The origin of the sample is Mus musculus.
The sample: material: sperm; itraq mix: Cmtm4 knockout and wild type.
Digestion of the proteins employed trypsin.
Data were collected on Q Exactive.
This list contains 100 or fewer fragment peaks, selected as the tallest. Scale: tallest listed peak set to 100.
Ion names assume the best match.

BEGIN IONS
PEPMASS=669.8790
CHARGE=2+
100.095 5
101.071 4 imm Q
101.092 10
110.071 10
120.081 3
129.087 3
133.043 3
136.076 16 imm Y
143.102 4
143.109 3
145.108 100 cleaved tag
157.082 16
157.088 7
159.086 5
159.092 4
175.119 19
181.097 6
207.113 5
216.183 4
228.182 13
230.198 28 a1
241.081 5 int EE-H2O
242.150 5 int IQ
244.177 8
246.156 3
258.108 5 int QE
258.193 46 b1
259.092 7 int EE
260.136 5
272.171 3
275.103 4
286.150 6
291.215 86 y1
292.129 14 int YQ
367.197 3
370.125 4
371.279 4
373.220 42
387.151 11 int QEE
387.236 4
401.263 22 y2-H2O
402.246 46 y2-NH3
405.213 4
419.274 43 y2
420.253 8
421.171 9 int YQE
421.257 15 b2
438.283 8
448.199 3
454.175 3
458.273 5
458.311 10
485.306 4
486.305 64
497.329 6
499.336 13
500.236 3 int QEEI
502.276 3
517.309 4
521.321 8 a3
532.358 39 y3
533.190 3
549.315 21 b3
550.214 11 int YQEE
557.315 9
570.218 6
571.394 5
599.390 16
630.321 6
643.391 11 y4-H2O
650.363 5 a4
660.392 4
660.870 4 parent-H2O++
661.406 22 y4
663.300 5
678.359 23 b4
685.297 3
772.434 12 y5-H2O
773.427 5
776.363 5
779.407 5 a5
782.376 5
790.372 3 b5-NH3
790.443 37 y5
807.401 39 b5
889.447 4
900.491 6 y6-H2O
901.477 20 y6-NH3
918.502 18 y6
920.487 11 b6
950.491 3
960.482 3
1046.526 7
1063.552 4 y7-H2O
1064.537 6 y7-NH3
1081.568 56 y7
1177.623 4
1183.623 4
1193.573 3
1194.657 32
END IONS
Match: (itraq4)-IYQEEIQK(itraq4)
Conf.: firm, 99%
Calculated monoisotopic mass: 1337.7435 Da
Precursor error: -0.0 ppm
Matched intensity: 64%
Cleavages seen: 7 of 7
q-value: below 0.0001
Protein match: long-chain-fatty-acid--CoA ligase (Acsbg3, Q08EE8)
Position in protein: 691-698
Observed mass: 1337.743 Da
Residues whose order the peaks leave open: none